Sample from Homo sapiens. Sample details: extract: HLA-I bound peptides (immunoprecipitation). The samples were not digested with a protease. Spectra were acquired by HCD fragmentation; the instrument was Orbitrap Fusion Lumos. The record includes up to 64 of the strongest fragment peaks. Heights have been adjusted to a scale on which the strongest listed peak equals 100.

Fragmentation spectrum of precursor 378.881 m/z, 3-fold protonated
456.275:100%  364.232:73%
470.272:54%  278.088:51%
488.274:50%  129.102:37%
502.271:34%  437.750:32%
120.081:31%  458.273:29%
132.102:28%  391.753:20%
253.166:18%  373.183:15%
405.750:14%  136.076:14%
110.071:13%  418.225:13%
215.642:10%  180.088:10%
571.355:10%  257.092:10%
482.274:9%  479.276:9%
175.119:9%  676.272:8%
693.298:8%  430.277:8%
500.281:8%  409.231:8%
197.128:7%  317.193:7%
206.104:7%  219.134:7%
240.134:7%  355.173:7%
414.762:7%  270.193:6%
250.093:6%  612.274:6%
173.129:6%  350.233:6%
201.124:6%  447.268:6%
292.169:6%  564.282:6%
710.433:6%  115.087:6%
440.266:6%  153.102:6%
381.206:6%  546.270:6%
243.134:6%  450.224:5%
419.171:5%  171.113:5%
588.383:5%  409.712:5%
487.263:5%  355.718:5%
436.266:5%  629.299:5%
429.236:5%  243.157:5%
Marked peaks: y1 132.10, y4 564.28, b2 270.19, b4 458.27, b5 571.36, b6²⁺ 364.23, b7²⁺ 437.75, b8²⁺ 502.27, y2-H2O 243.13, y4-CH4SO 500.28, y4-H2O 546.27, b2-NH3 253.17, b4-H2O 440.27, b6-NH3 710.43, b6-NH3²⁺ 355.72, b7-NH3²⁺ 429.24, a4 430.28
First choice: IRSTLRM(ox)EL
Probability correct: 0.99
Formula: C47H87N15O15S | Matched intensity: 30% | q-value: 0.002 | Source protein: Coagulation factor VIII (F8, P00451) | Protein positions: 2177-2185 | Species: Homo sapiens | Neutral mass: 1133.621 Da | Stretches of unproven order: I1-R2, S3-T4